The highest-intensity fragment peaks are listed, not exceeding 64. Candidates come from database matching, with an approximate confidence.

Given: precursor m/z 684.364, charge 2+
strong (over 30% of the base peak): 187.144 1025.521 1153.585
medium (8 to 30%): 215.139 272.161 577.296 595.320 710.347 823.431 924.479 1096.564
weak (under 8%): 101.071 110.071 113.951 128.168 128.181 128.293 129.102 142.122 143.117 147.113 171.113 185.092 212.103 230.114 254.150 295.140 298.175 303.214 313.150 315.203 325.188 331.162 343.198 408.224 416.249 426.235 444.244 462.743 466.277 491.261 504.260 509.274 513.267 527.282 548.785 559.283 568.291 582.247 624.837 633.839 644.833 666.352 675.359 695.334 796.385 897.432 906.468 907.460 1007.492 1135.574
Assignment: TIGATTLDEYRK
Reliability: secure
Calculated mass: 1366.7092 Da | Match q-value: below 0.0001 | Precursor neutral mass: 1366.713 Da | Residues the ladder does not order: none
Explained peaks: y10 (1153.585) | a2 (187.144) | y8 (1025.521) | y10^2 (577.296) | y7 (924.479) | b2 (215.139) | y5 (710.347) | b3 (272.161) | y6 (823.431) | y4 (595.320) | y9 (1096.564) | y10-18 (1135.574) | y3 (466.277) | y8^2 (513.267) | y10-18^2 (568.291) | y11^2 (633.839) | precursor-18^2 (675.359) | b4 (343.198) | b5-18 (426.235) | y9^2 (548.785) | a4 (315.203) | y7^2 (462.743) | internal GAT (230.114) | y1-18 (129.102) | b4-18 (325.188) | b5 (444.244) | y8-18^2 (504.260) | b6-18 (527.282) | y2 (303.214) | internal IG-28 (143.117) | y7-18 (906.468) | y1 (147.113) | internal GAT-18 (212.103) | b3-18 (254.150) | internal GATT (331.162) | y11-18^2 (624.837) | a5 (416.249) | internal IG (171.113) | y7-17 (907.460)

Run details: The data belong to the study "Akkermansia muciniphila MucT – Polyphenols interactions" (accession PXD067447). Organism(s): Akkermansia muciniphila ATCC BAA-835. The sample: strain: MucT (ATCC BAA-835); material: cells; medium: basal medium; treatment: vehicle control; time: 21 h. Protein cleavage by trypsin. Note that the data were acquired on Orbitrap Exploris 480 with HCD fragmentation.